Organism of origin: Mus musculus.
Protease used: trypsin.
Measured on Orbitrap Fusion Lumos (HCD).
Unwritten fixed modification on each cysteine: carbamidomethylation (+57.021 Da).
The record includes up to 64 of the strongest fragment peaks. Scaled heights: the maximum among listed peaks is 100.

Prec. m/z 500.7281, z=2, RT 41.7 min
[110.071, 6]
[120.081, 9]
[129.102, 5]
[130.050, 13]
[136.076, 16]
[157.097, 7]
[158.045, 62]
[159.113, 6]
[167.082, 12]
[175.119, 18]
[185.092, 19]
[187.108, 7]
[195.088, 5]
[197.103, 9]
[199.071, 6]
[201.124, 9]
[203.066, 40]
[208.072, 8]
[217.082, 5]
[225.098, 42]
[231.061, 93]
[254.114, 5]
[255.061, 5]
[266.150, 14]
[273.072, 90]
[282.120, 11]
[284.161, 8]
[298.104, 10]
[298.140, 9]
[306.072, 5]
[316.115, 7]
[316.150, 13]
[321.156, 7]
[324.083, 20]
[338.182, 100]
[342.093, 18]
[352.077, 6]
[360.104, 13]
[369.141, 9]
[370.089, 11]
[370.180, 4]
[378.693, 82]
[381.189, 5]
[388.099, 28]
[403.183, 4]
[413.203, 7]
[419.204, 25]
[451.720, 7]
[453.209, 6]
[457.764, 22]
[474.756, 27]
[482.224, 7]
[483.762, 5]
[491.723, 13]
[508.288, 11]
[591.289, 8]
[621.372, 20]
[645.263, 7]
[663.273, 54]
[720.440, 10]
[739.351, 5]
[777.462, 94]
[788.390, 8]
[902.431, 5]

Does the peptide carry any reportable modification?
No modifications to list.

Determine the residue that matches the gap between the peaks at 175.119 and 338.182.
Measured gap 163.063 versus residue mass 163.063: a match to tyrosine (Y).

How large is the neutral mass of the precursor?
Neutral mass: 999.442 Da; formula: (m/z − 1.00728) × 2.

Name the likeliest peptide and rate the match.
* EDFRDYR: 0.90

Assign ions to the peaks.
175.119 y1+; 338.182 y2+; 453.209 y3+; 378.693 y5++; 663.273 b5+; 321.156 y2-NH3+; 739.351 y5-NH3+; 370.180 y5-NH3++; 645.263 b5-H2O+; 217.082 a2+; 491.723 prec-H2O++; 419.204 int. DFR; 120.081 imm F; 136.076 imm Y

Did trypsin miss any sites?
1 found, after R4.

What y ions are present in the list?
y1, y2, y3 and y5.

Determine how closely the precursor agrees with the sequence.
The theoretical value, m/z 500.7278, yields a relative error of +0.6 ppm.

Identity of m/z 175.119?
m/z 175.119 is labelled y1+, which refers to the last residue (R), charge 1+.